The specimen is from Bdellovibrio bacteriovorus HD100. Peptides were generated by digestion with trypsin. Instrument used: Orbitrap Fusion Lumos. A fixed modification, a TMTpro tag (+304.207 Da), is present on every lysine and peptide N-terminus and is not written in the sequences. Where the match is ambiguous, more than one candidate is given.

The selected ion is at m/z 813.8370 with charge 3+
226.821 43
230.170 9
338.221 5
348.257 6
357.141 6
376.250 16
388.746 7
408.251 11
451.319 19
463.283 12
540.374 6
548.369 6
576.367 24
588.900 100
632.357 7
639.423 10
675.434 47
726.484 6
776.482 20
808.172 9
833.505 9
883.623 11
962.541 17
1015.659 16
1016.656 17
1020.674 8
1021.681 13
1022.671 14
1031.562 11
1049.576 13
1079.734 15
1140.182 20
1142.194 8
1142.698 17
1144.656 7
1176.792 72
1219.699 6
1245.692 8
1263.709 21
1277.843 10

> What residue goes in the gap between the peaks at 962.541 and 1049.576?
The distance between the peaks is 87.035, which fits the residue mass of serine (S), 87.032.

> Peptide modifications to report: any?
No, there is none to report.

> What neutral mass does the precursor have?
It is 2438.489 Da, since (m/z − 1.00728) × 3 gives that value.

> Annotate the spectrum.
  588.900 y5++
  1176.792 y5
  675.434 b4
  576.367 b3
  1263.709 b10
  776.482 b5
  451.319 y1
  962.541 b7
  376.250 b1
  1079.734 y4
  1049.576 b8
  463.283 b2
  883.623 y2
  1031.562 b8-H2O
  639.423 y6++
  1277.843 y6
  833.505 b6
  1245.692 b10-H2O
  1144.656 b9-H2O
  548.369 a3
  348.257 a1
  540.374 y4++
  726.484 int(PPVK)

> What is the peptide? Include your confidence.
ASIVTGESLTPPVKK (confidence 0.99)

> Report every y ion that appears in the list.
y1, y2, y4, y5 and y6.